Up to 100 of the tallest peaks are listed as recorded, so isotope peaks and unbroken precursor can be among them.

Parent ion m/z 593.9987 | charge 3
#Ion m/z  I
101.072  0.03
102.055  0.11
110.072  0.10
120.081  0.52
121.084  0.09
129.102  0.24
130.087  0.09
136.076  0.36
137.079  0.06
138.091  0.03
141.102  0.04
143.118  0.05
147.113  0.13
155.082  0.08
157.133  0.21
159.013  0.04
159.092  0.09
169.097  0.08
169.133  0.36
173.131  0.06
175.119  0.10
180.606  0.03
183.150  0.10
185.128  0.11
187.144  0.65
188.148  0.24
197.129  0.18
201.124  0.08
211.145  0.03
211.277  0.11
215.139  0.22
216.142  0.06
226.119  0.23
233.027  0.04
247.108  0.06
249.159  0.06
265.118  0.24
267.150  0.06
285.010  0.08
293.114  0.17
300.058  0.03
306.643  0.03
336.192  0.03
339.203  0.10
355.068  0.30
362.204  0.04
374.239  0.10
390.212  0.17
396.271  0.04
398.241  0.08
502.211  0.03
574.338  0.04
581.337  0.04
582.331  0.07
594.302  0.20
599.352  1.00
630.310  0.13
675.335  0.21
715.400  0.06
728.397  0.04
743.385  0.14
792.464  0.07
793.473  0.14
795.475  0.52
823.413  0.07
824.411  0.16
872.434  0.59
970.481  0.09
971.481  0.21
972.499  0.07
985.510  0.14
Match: KLEGSDIEIPVPQLNK
Conf.: 0.90
PTMs: none
Chemical formula: C79H134N20O26
Calculated mass: 1778.9778 Da
Matched intensity: 33%
Protein: SPbeta prophage-derived uncharacterized protein YopQ (yopQ, O34448)
Location: 158-173
Protein's organism: Bacillus subtilis
Identified fragments:
imm Q: 101.072
imm E: 102.055
y1-H2O: 129.102
y1-NH3: 130.087
y1: 147.113
internal PQL: 339.203
y3: 374.239
y7²⁺: 398.241
y5-NH3: 582.331
y5: 599.352
b6: 630.310
a7: 715.400
b7: 743.385
y7: 795.475
b8: 872.434
b9: 985.510

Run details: The sample analysed here came from Bacillus subtilis subsp. subtilis str. 168. Digest: trypsin. Instrument for these spectra: Q Exactive.